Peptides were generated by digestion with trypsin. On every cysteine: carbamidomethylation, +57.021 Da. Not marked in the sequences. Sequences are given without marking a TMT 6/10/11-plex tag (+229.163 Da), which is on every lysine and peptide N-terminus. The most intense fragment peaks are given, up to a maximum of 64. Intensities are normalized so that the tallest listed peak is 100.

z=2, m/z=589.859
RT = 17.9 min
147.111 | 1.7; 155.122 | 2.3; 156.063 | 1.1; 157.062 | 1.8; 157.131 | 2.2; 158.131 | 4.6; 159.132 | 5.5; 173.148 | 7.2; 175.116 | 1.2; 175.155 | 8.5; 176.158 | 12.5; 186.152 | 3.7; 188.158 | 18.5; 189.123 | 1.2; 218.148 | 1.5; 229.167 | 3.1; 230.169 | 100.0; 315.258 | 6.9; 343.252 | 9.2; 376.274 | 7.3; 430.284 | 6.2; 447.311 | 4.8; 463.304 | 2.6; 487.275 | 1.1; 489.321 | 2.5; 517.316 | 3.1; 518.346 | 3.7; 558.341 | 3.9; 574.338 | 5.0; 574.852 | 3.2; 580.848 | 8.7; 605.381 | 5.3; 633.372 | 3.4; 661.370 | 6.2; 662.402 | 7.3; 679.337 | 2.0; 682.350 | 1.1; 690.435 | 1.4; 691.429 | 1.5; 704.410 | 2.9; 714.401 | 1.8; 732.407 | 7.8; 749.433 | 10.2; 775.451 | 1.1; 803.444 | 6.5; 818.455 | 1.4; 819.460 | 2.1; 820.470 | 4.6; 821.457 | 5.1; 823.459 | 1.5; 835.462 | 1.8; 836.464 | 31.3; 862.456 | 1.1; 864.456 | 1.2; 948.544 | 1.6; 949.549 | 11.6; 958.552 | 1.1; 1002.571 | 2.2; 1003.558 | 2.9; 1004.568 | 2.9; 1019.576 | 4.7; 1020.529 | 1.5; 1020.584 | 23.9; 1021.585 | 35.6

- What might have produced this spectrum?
  ISSGSAAK
Assignment confidence: secure, 99%

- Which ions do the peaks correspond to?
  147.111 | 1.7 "unknown"; 155.122 | 2.3 "unknown"; 156.063 | 1.1 "unknown"; 157.062 | 1.8 "unknown"; 157.131 | 2.2 "unknown"; 158.131 | 4.6 "unknown"; 159.132 | 5.5 "unknown"; 173.148 | 7.2 "unknown"; 175.116 | 1.2 "unknown"; 175.155 | 8.5 "unknown"; 176.158 | 12.5 "unknown"; 186.152 | 3.7 "unknown"; 188.158 | 18.5 "unknown"; 189.123 | 1.2 "unknown"; 218.148 | 1.5 "unknown"; 229.167 | 3.1 "unknown"; 230.169 | 100.0 "cleaved tag"; 315.258 | 6.9 "a1"; 343.252 | 9.2 "b1"; 376.274 | 7.3 "y1"; 430.284 | 6.2 "b2"; 447.311 | 4.8 "y2"; 463.304 | 2.6 "unknown"; 487.275 | 1.1 "unknown"; 489.321 | 2.5 "a3"; 517.316 | 3.1 "b3"; 518.346 | 3.7 "y3"; 558.341 | 3.9 "unknown"; 574.338 | 5.0 "b4"; 574.852 | 3.2 "unknown"; 580.848 | 8.7 "p-18^2"; 605.381 | 5.3 "y4"; 633.372 | 3.4 "a5"; 661.370 | 6.2 "b5"; 662.402 | 7.3 "y5"; 679.337 | 2.0 "unknown"; 682.350 | 1.1 "unknown"; 690.435 | 1.4 "unknown"; 691.429 | 1.5 "unknown"; 704.410 | 2.9 "a6"; 714.401 | 1.8 "b6-18"; 732.407 | 7.8 "b6"; 749.433 | 10.2 "y6"; 775.451 | 1.1 "a7"; 803.444 | 6.5 "b7"; 818.455 | 1.4 "y7-18"; 819.460 | 2.1 "unknown"; 820.470 | 4.6 "unknown"; 821.457 | 5.1 "unknown"; 823.459 | 1.5 "unknown"; 835.462 | 1.8 "unknown"; 836.464 | 31.3 "y7"; 862.456 | 1.1 "unknown"; 864.456 | 1.2 "unknown"; 948.544 | 1.6 "unknown"; 949.549 | 11.6 "unknown"; 958.552 | 1.1 "unknown"; 1002.571 | 2.2 "unknown"; 1003.558 | 2.9 "unknown"; 1004.568 | 2.9 "unknown"; 1019.576 | 4.7 "unknown"; 1020.529 | 1.5 "unknown"; 1020.584 | 23.9 "unknown"; 1021.585 | 35.6 "unknown"

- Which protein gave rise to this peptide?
  Translocon-associated protein subunit beta (HaLaN_02455, A0A699YE40, Haematococcus lacustris), residues 101 to 108.

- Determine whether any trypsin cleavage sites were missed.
  Zero missed sites.

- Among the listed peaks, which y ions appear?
  y1, y2, y3, y4, y5, y6 and y7.